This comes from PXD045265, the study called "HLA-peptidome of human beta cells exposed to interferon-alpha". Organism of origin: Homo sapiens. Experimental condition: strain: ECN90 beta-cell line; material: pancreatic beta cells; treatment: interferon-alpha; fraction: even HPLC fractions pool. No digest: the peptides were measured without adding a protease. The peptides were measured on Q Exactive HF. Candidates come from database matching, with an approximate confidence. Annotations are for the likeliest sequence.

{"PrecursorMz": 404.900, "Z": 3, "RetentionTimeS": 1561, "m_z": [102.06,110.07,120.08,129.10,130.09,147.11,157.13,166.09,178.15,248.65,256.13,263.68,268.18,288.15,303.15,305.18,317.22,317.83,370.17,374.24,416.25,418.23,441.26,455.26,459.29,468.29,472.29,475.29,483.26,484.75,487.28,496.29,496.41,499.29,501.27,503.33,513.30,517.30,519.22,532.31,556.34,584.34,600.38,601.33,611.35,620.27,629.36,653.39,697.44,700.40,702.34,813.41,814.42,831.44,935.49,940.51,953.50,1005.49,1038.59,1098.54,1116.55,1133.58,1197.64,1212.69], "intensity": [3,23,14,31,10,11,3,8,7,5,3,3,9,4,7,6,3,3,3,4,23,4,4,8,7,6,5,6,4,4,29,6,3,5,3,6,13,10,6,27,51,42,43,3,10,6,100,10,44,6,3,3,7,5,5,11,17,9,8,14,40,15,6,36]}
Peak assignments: 147.11: y1, 317.22: y3, 374.24: y4, 475.29: y5, 532.31: y6, 629.36: y7, 700.40: y8, 288.15: b2, 416.25: b3, 513.30: b4, 584.34: b5, 953.50: b10, 129.10: y1-H2O, 130.09: y1-NH3, 611.35: y7-H2O, 1038.59: y11-H2O, 935.49: b10-H2O, 556.34: a5, 1212.69: prec, 256.13: int(PGT), 370.17: int(PGTGG), 483.26: int(PGTGGL)
Assignment: RMKPAPGTGGLK
Match confidence: 99%
Share of listed intensity explained: 50%
Backbone bonds with an ion: 10 of 11
Source protein: Leukocyte receptor cluster member 8 (LENG8, Q96PV6)
Residues: 224-235
Observed mass: 1211.678 Da
Order not fixed by the main ion series: R1-M2
Likely interfering peptide: KTSTVPPSLRK [z=3] - 418.23: b4, 503.33: y4, 517.30: b5, 600.38: y5, 697.44: y6